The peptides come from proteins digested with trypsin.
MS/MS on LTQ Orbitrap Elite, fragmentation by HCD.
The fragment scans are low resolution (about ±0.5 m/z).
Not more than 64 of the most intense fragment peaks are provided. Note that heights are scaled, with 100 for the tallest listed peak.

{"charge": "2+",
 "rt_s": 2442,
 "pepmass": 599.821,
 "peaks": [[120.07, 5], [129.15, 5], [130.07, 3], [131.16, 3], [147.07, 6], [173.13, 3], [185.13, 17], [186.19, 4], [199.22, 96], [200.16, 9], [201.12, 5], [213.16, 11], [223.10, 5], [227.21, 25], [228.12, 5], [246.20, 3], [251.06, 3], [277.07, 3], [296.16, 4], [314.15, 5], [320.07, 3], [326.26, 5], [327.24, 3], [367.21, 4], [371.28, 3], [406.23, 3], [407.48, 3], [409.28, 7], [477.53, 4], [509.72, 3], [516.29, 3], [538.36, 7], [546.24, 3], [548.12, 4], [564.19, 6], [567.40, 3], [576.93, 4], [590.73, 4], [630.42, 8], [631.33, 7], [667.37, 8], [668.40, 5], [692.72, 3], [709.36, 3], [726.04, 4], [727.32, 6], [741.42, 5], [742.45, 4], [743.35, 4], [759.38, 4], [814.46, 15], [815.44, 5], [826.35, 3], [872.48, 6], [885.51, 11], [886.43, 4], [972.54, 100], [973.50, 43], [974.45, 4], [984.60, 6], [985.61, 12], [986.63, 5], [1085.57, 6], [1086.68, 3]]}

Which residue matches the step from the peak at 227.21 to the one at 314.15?
Gap of 86.94 observed, consistent with residue mass 87.03 for serine (S).

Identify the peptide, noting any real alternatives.
LISAFEEYVK
Reliability: secure

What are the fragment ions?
{"120.07": "imm. F", "129.15": "y1-H2O", "147.07": "y1", "199.22": "a2", "227.21": "b2", "246.20": "y2", "296.16": "b3-H2O", "314.15": "b3", "367.21": "b4-H2O", "409.28": "y3", "538.36": "y4", "667.37": "y5", "814.46": "y6", "815.44": "y6 isotope", "885.51": "y7", "886.43": "y7 isotope", "972.54": "y8", "973.50": "y8 isotope", "1085.57": "y9", "1086.68": "y9 isotope"}